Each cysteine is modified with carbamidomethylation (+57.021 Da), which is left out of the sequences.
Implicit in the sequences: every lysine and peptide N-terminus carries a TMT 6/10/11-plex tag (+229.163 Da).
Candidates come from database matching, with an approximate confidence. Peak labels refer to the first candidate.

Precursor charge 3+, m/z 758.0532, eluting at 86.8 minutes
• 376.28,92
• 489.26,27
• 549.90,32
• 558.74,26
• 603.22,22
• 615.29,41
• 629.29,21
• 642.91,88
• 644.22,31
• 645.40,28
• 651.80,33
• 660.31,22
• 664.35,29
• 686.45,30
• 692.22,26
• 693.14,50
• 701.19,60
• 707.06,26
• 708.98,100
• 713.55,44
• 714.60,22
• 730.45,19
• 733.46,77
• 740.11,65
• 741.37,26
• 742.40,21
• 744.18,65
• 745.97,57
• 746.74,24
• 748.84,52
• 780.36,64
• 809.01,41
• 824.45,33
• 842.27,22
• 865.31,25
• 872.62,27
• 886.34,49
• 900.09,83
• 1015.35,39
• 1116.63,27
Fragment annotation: 376.28 is y(1); 489.26 is y(2); 713.55 is y(4); 842.27 is y(5); 629.29 is y(8) 2+; 686.45 is b(4); 886.34 is b(6); 1116.63 is b(8); 558.74 is b(8) 2+; 651.80 is b(9) 2+; 780.36 is b(11) 2+; 809.01 is b(12) 2+; 872.62 is y(6)-H3PO4; 549.90 is b(8)-H2O 2+; 642.91 is b(9)-H2O 2+; 707.06 is b(10)-H2O 2+; 900.09 is b(14)-H3PO4 2+; 714.60 is y(4) iso1
Candidates, best first:
1) EEVVTVETWQEGS[Phospho]LK (confidence 99%)
Calculated mass: 2271.1441 Da; Precursor error: -2.8 ppm; Intensity explained: 45%; Bond coverage: 10 of 14; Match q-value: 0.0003; Protein's organism: Homo sapiens; Neutral mass: 2271.138 Da

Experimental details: The sample under study is from Homo sapiens. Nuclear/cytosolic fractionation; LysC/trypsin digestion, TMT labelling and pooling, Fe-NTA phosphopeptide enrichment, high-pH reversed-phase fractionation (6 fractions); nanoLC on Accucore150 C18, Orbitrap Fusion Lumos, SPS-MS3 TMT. Sample details: strain: HEK293T; material: cells; extract: phosphopeptide enrichment (Fe-NTA); fraction: 4. Enzyme: trypsin. MS/MS on Orbitrap Fusion Lumos, fragmentation by CID. Fragment tolerance: 0.5 m/z.